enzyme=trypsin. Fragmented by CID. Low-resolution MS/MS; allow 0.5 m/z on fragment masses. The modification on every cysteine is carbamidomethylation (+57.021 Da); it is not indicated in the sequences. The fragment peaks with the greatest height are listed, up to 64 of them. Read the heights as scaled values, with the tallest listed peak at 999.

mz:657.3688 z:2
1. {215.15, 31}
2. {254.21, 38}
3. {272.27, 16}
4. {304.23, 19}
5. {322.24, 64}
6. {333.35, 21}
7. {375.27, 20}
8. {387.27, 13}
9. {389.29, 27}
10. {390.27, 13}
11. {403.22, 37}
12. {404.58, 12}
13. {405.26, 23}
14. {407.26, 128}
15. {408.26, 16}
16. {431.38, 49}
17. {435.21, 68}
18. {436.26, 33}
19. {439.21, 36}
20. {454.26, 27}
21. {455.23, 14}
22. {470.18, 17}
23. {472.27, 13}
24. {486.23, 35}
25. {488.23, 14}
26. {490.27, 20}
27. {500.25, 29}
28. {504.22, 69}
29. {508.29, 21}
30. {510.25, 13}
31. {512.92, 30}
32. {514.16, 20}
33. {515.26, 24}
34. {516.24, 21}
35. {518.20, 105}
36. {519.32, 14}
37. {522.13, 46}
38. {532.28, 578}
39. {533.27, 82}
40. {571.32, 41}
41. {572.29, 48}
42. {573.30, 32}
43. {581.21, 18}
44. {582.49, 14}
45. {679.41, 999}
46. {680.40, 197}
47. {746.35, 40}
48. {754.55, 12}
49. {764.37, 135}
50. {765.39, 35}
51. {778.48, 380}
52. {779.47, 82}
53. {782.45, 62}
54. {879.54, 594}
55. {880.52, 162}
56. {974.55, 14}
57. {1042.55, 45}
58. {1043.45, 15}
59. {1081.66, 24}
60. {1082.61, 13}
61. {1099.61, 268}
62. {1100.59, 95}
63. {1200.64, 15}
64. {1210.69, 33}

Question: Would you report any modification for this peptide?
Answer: No reportable modification.

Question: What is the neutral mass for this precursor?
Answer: Subtract 1.00728 from the m/z and multiply the result by 2: 1312.723 Da.

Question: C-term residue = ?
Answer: Arginine, symbol R.

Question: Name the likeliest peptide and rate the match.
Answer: LTGYTVFPIFR - 99%

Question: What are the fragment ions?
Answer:
* 215.15 = b2
* 254.21 = b3-H2O
* 322.24 = y2
* 407.26 = a4
* 508.29 = a5
* 515.26 = y4-NH3
* 518.20 = b5-H2O
* 519.32 = b5-H2O 13C
* 532.28 = y4
* 533.27 = y4 13C
* 679.41 = y5
* 680.40 = y5 13C
* 764.37 = b7-H2O
* 765.39 = b7-H2O 13C
* 778.48 = y6
* 779.47 = y6 13C
* 782.45 = b7
* 879.54 = y7
* 880.52 = y7 13C
* 974.55 = b9-H2O
* 1042.55 = y8
* 1043.45 = y8 13C
* 1081.66 = y9-H2O
* 1099.61 = y9
* 1100.59 = y9 13C

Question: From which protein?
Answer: Outer membrane protein beta-barrel domain-containing protein (AZI87_03430, A0A162H4J9, Bdellovibrio bacteriovorus), residues 80 to 90; number of other genes with the same peptide: 1.

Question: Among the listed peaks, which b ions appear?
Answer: b2 and b7.

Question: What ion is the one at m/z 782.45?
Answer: You are looking at b7 at m/z 782.45, which corresponds to the first 7 residues (LTGYTVF), charge 1+.